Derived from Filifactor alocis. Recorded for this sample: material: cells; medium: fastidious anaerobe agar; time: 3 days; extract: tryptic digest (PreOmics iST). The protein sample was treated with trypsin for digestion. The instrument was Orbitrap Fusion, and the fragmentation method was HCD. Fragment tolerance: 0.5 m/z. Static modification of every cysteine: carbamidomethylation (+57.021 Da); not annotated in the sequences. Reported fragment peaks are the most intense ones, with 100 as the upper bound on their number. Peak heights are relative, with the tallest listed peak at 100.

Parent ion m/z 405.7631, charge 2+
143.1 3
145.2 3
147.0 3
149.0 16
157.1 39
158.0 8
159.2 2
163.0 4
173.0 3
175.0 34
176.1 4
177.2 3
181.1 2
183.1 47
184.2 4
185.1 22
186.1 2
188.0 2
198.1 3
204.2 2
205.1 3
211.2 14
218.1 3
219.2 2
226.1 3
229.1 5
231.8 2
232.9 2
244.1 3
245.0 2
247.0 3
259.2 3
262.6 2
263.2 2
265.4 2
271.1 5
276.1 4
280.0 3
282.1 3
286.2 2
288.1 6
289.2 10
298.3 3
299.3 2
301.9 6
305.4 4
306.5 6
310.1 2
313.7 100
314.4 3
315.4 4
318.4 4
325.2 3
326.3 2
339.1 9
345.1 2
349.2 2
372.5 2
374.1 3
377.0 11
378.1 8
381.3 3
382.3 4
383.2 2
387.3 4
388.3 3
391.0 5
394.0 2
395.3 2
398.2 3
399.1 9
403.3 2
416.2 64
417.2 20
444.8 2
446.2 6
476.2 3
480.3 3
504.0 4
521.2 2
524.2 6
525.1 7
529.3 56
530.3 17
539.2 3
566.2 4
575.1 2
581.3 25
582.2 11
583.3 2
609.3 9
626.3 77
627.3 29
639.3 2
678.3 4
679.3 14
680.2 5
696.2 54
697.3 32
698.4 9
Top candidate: LAPIQLR
Match probability: 0.99
Precursor error: -0.8 ppm
Matched intensity: 57%
Bonds covered: 6 of 6
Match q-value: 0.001
Precursor neutral mass: 809.512 Da
Order not shown by the fragments: none
Interpreted peaks: y5^2+ (313.7) | y5 (626.3) | y3 (416.2) | y4 (529.3) | a2 (157.1) | y1 (175.0) | y6 (697.3) | y5 isotope (627.3) | b2 (185.1) | y3 isotope (417.2) | y4 isotope (530.3) | y6-H2O (679.3) | y5-NH3 (609.3) | y6 isotope (698.4) | y3-NH3 (399.1) | y2 (288.1) | y6-H2O isotope (680.2) | y2-NH3 (271.1) | b3 (282.1) | y3-H2O (398.2)